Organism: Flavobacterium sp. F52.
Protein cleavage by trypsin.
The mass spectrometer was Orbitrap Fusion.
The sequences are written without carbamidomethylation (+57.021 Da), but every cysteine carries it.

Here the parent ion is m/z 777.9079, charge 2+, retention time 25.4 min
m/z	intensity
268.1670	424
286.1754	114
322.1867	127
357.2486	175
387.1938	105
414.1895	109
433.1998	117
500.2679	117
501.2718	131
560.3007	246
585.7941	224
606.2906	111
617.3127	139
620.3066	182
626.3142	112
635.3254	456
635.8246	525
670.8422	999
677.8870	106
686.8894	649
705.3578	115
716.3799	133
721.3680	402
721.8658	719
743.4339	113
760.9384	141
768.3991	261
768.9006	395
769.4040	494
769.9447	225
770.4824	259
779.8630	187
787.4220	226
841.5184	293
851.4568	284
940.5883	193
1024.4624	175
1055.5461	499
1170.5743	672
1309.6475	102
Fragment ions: 560.3007 = y_5, 851.4568 = y_7 +YK, 1055.5461 = y_9 +GF, 1170.5743 = y_10 +D, 585.7941 = y_10++, 635.3254 = y_11++ +V, 670.8422 = y_12++ +A, 721.3680 = y_13++ +T, 286.1754 = b_3 +LTA, 500.2679 = b_5 +VD, 1309.6475 = b_12, 626.3142 = y_11-H2O++, 268.1670 = b_3-H2O, 768.9006 = precursor-H2O++, 769.4040 = precursor-NH3++, 635.8246 = y_11++ 13C
Candidate: LTAVDGFYKNEAVK 99%
Modifications: none | Mass error: -5.0 ppm | Backbone bonds with an ion: 8 of 13 | Neutral mass: 1553.801 Da